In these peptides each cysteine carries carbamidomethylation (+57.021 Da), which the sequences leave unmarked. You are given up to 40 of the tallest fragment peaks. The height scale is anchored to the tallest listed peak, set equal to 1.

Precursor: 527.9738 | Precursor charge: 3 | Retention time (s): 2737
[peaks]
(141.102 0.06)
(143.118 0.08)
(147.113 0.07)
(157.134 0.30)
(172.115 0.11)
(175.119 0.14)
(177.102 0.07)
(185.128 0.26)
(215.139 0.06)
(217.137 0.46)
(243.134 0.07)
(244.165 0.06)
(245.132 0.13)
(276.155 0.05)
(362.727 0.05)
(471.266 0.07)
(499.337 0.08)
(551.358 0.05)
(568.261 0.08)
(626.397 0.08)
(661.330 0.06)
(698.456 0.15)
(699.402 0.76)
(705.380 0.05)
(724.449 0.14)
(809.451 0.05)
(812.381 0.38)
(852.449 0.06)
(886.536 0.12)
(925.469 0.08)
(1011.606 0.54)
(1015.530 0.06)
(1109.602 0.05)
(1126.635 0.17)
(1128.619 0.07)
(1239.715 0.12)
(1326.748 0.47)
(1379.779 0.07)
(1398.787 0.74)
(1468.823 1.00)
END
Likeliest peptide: LAASLDGARTPLLQR
Assignment confidence: 99%
Other possibilities: none
Modified residues: none
Calculated monoisotopic mass: 1580.8998 Da
Share of listed intensity explained: 53%
Backbone bonds with an ion: 8 of 14
Protein's organism: Homo sapiens
Order not fixed by the main ion series: G7-T10, P11-Q14
Annotated peaks: 157.134 a2, 175.119 y1, 185.128 b2, 626.397 y5, 699.402 y13(2+), 1011.606 y9, 1109.602 y10-NH3, 1126.635 y10, 1239.715 y11, 1326.748 y12, 1379.779 y13-H2O, 1468.823 y14

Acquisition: The biological source of the sample is Homo sapiens. Sample details: material: laser-microdissected glomeruli (FFPE kidney biopsy); clinical group: C3 glomerulonephritis. The protease here was trypsin.